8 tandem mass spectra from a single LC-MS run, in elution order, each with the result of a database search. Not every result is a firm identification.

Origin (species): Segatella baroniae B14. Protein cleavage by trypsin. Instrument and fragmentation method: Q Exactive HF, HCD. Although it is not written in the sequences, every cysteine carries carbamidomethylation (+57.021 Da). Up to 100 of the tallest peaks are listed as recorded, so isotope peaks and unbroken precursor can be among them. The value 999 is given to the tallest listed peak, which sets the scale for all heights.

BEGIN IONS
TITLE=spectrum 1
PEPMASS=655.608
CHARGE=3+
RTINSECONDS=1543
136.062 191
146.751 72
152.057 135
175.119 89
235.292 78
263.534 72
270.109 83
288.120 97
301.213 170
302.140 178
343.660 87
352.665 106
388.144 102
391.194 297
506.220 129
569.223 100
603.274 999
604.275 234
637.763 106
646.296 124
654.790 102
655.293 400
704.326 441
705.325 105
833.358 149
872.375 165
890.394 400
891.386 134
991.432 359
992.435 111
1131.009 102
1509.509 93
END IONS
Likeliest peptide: N(+0.98)GNTQNSQETGETPDSER (favoured); or NGN(+0.98)TQNSQETGETPDSER (outside chance)
Peak identities (first sequence):
mz,ion
175.119,y1
391.194,y3
506.220,y4
603.274,y5
302.140,y5²⁺
704.326,y6
352.665,y6²⁺
833.358,y7
890.394,y8
991.432,y9
388.144,b4
343.660,y6-H2O²⁺
872.375,y8-H2O
270.109,int. ETG-H2O
288.120,int. ETG
604.275,y5 isotope
705.325,y6 isotope
992.435,y9 isotope

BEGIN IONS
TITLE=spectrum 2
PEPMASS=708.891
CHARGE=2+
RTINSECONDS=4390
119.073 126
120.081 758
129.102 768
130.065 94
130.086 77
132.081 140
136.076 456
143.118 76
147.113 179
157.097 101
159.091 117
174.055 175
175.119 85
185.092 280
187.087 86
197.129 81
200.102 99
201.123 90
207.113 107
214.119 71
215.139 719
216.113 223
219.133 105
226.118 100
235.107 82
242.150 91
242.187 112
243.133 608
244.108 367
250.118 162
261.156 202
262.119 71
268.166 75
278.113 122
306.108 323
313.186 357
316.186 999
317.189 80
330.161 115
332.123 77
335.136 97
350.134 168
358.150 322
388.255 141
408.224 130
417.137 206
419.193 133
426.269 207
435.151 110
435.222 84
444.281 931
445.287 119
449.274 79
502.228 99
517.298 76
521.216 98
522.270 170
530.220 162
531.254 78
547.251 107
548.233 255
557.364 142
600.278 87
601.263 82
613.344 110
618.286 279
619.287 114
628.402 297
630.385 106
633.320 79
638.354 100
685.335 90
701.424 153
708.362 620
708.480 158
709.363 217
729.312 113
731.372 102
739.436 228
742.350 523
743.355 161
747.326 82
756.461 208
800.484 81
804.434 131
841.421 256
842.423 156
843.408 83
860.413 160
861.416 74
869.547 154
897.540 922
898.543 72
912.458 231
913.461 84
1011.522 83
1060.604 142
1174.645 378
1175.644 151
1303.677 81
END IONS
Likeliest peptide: IESW(+31.99)LQAIKPSL (probable)
Peak identities:
mz,ion
219.133,y2
316.186,y3
444.281,y4
557.364,y5
628.402,y6
756.461,y7
869.547,y8
1174.645,y10
1303.677,y11
243.133,b2
548.233,b4
860.413,b7
201.123,y2-H2O
426.269,y4-H2O
739.436,y7-NH3
530.220,b4-H2O
215.139,a2
313.186,int. LQA
417.137,int. ESW(+31.99)-H2O
419.193,int. SW(+31.99)L
435.151,int. ESW(+31.99)
531.254,int. W(+31.99)LQA
547.251,int. SW(+31.99)LQ
159.091,immonium W
317.189,y3 isotope
445.287,y4 isotope
861.416,b7 isotope
1175.644,y10 isotope

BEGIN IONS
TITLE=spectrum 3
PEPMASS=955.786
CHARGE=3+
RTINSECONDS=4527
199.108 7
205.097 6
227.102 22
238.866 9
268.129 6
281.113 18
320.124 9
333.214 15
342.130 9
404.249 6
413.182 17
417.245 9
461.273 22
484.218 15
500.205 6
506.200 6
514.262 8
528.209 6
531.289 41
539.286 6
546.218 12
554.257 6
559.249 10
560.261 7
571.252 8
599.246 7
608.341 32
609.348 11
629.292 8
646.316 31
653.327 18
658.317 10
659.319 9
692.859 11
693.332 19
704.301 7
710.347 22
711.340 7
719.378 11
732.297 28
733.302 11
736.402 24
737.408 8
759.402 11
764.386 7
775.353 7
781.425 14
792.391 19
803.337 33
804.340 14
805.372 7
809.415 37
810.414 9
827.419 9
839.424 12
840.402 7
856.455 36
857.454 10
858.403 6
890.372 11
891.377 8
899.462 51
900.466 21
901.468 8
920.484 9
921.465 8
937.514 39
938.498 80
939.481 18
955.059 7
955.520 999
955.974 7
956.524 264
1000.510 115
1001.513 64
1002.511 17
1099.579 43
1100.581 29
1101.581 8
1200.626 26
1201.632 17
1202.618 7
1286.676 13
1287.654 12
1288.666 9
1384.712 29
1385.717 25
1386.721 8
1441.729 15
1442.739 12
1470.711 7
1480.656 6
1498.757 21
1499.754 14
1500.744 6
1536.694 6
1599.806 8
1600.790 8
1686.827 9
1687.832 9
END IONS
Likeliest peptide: GFDPEWASSSLSTGGPSTVTYQFGASVK via the M+2 peak (secure)
Peak identities:
mz,ion
333.214,y3
404.249,y4
461.273,y5
608.341,y6
736.402,y7
899.462,y8
1000.510,y9
1099.579,y10
1200.626,y11
1287.654,y12
1384.712,y13
692.859,y13²⁺
1441.729,y14
1498.757,y15
1599.806,y16
1686.827,y17
205.097,b2
320.124,b3
546.218,b5
732.297,b6
803.337,b7
890.372,b8
719.378,y7-NH3
528.209,b5-H2O
704.301,a6
199.108,int. PE-CO
227.102,int. PE
342.130,int. DPE
413.182,int. PEW
484.218,int. PEWA
571.252,int. PEWAS
609.348,y6 isotope
733.302,b6 isotope
737.408,y7 isotope
804.340,b7 isotope
891.377,b8 isotope
900.466,y8 isotope
901.468,y8 2nd isotope
1001.513,y9 isotope
1002.511,y9 2nd isotope
1100.581,y10 isotope
1101.581,y10 2nd isotope
1201.632,y11 isotope
1288.666,y12 isotope
1385.717,y13 isotope
1386.721,y13 2nd isotope
1442.739,y14 isotope
1499.754,y15 isotope
1687.832,y17 isotope

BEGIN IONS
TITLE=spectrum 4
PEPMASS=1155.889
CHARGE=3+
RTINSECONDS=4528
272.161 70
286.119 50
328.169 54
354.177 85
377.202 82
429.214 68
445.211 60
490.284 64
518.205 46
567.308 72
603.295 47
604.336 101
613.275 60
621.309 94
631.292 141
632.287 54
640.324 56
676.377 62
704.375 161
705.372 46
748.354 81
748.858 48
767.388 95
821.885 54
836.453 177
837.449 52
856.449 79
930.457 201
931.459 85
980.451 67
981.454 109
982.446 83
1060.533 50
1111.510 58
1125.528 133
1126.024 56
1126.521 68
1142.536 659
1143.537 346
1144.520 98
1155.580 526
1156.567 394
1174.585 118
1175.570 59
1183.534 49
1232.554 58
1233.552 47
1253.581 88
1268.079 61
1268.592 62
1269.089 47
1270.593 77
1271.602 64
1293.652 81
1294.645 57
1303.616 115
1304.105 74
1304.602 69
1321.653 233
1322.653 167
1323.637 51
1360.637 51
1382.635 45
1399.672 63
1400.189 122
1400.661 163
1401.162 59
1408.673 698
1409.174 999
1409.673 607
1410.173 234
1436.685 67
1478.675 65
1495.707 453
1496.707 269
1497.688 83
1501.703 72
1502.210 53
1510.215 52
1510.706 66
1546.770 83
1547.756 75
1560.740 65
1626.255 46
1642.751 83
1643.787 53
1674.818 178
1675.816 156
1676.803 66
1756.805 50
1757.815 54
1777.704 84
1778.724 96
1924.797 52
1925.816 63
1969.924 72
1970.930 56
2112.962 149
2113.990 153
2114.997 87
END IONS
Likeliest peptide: LTM(+15.99)TWPIAAVDHPSTANFPQQPDYYNLTEK via the M+1 peak (favoured); or LTMTW(+15.99)PIAAVDHPSTANFPQQPDYYNLTEK via the M+1 peak (outside chance)
Peak identities (first sequence):
mz,ion
377.202,y3
490.284,y4
604.336,y5
767.388,y6
1142.536,y9
1270.593,y10
1495.707,y12
748.354,y12²⁺
1642.751,y13
821.885,y13²⁺
1756.805,y14
2112.962,y18
1125.528,y19²⁺
1232.554,y21²⁺
1303.616,y23²⁺
1408.673,y25²⁺
1501.703,y26²⁺
930.457,b8
1969.924,b18
1268.079,b23²⁺
1253.581,y10-NH3
1478.675,y12-NH3
1399.672,y25-H2O²⁺
1400.189,y25-NH3²⁺
445.211,b4-H2O
631.292,b5-H2O
354.177,int. PQQ
567.308,int. PIAAVD
748.858,y12²⁺ isotope
931.459,b8 isotope
1126.024,y19²⁺ isotope
1126.521,y19²⁺ 2nd isotope
1143.537,y9 isotope
1271.602,y10 isotope
1409.174,y25²⁺ isotope
1409.673,y25²⁺ 2nd isotope
1410.173,y25²⁺ 3rd isotope
1496.707,y12 isotope
1502.210,y26²⁺ isotope
1757.815,y14 isotope
1970.930,b18 isotope

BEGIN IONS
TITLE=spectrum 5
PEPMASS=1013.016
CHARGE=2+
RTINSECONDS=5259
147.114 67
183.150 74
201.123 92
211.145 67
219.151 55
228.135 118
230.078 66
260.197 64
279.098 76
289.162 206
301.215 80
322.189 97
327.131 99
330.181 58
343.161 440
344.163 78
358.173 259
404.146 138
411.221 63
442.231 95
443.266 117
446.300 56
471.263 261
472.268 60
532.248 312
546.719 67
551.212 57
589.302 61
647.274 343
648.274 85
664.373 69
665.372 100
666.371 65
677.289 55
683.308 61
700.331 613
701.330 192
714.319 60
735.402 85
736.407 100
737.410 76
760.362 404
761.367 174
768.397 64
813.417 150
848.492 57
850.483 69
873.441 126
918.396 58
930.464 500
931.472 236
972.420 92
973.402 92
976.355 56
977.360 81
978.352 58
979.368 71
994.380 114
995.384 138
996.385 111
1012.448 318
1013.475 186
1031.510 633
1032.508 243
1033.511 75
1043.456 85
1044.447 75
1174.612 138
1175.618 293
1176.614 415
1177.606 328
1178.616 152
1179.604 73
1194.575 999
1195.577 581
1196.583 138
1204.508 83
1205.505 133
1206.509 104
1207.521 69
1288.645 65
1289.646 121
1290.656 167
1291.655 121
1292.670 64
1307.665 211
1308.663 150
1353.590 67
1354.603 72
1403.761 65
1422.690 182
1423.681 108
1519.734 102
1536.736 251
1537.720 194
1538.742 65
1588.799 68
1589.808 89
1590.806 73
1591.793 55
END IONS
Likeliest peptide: QFVINDIYTGIIDQDNR via the M+1 peak (favoured); or Q(+0.98)FVINDIYTGIIDQDNR (outside chance)
Peak identities (first sequence):
mz,ion
289.162,y2
532.248,y4
647.274,y5
760.362,y6
873.441,y7
930.464,y8
1031.510,y9
1194.575,y10
1307.665,y11
1422.690,y12
1536.736,y13
1289.646,y11-H2O
358.173,b3-NH3
471.263,b4-NH3
700.331,b6-NH3
813.417,b7-NH3
228.135,int. IN
230.078,int. ND
343.161,int. IND
442.231,int. VIND
344.163,int. IND isotope
472.268,b4-NH3 isotope
648.274,y5 isotope
701.330,b6-NH3 isotope
761.367,y6 isotope
931.472,y8 isotope
1032.508,y9 isotope
1033.511,y9 2nd isotope
1195.577,y10 isotope
1196.583,y10 2nd isotope
1290.656,y11-H2O isotope
1291.655,y11-H2O 2nd isotope
1308.663,y11 isotope

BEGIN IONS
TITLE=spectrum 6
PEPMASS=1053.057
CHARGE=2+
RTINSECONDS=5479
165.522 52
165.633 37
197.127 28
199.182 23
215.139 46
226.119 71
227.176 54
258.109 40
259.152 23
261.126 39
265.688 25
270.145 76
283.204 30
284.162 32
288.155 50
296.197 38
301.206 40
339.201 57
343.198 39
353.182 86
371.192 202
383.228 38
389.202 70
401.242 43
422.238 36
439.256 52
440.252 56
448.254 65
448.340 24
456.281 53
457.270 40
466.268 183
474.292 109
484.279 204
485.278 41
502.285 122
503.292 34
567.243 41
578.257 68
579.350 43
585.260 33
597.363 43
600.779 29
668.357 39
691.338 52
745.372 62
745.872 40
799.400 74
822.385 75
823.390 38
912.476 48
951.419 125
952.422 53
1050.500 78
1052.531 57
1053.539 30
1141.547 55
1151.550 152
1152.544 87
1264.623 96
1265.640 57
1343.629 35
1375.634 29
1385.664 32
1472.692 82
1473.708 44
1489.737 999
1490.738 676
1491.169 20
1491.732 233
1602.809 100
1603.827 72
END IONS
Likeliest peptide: LTSSIIPQLTVEMINDMAK via the M+1 peak (secure)
Peak identities:
mz,ion
578.257,y5
691.338,y6
822.385,y7
951.419,y8
1050.500,y9
1151.550,y10
1264.623,y11
1489.737,y13
745.372,y13²⁺
1602.809,y14
215.139,b2
389.202,b4
502.285,b5
1375.634,y12-NH3
1472.692,y13-NH3
197.127,b2-H2O
284.162,b3-H2O
371.192,b4-H2O
484.279,b5-H2O
597.363,b6-H2O
474.292,a5
199.182,int. II-CO
226.119,int. PQ
227.176,int. II
270.145,int. SSI-H2O
288.155,int. SSI
339.201,int. IPQ
343.198,int. QLT
401.242,int. SSII
440.252,int. PQLT
668.357,int. PQLTVE
485.278,b5-H2O isotope
503.292,b5 isotope
745.872,y13²⁺ isotope
823.390,y7 isotope
952.422,y8 isotope
1152.544,y10 isotope
1473.708,y13-NH3 isotope
1490.738,y13 isotope
1491.732,y13 2nd isotope

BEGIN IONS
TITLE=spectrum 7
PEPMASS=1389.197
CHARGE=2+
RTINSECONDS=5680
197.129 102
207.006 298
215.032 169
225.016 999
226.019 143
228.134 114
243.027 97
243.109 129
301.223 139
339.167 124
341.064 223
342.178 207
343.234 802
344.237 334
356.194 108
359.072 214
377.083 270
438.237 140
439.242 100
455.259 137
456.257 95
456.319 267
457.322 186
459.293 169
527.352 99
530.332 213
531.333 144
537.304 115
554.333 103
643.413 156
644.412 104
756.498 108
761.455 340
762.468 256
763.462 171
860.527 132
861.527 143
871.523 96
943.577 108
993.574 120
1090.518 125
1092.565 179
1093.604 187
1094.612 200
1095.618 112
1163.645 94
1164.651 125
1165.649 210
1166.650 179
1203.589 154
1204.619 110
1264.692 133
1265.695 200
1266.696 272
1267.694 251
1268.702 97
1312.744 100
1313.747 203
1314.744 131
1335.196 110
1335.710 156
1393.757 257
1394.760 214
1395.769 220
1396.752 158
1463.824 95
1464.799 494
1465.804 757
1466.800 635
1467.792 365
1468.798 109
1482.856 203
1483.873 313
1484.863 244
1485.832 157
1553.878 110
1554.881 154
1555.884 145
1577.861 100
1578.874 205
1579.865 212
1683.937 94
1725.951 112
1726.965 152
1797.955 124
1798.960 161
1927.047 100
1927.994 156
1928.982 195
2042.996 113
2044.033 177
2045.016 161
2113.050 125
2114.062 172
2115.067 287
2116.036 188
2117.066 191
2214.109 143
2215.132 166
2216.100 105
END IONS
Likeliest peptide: ELESFDQEDQAGLEQLADLLAAQIK via the M+3 peak (favoured); or ELESFDQEDQ(+0.98)AGLEQLADLLAAQIK via the M+2 peak (outside chance)
Peak identities (first sequence):
mz,ion
459.293,y4
530.332,y5
643.413,y6
756.498,y7
871.523,y8
1312.744,y12
1482.856,y14
1553.878,y15
531.333,y5 isotope
644.412,y6 isotope
1313.747,y12 isotope
1314.744,y12 2nd isotope
1554.881,y15 isotope
1555.884,y15 2nd isotope

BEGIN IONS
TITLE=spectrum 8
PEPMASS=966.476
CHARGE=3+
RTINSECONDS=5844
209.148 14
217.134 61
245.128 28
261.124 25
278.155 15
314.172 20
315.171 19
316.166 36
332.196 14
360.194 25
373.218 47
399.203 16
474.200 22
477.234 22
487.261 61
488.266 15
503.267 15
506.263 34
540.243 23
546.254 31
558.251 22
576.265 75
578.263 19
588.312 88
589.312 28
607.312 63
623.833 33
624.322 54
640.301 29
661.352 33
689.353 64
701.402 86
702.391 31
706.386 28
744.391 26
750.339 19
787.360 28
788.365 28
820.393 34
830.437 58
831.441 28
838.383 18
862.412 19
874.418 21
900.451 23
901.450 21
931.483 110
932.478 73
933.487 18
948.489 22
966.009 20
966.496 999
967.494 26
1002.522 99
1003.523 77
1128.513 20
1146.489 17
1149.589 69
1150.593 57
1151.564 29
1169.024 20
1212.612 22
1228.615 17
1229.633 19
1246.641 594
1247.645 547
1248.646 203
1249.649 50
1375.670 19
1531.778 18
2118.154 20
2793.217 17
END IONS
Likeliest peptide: ALEYYFLMDAFGNIPFATELTNPTR via the M+3 peak (favoured); or ALEYYFLMDAFGN(+0.98)IPFATELTNPTR via the M+2 peak (outside chance)
Peak identities (first sequence):
mz,ion
373.218,y3
487.261,y4
588.312,y5
701.402,y6
830.437,y7
931.483,y8
1002.522,y9
1149.589,y10
1246.641,y11
623.833,y11²⁺
314.172,b3
477.234,b4
640.301,b5
787.360,b6
900.451,b7
1228.615,y11-H2O
1229.633,y11-NH3
1128.513,b9-H2O
217.134,int. PF-CO
245.128,int. PF
316.166,int. PFA
474.200,int. YYF
546.254,int. PFATE
488.266,y4 isotope
589.312,y5 isotope
788.365,b6 isotope
831.441,y7 isotope
901.450,b7 isotope
932.478,y8 isotope
933.487,y8 2nd isotope
1003.523,y9 isotope
1150.593,y10 isotope
1247.645,y11 isotope
1248.646,y11 2nd isotope
1249.649,y11 3rd isotope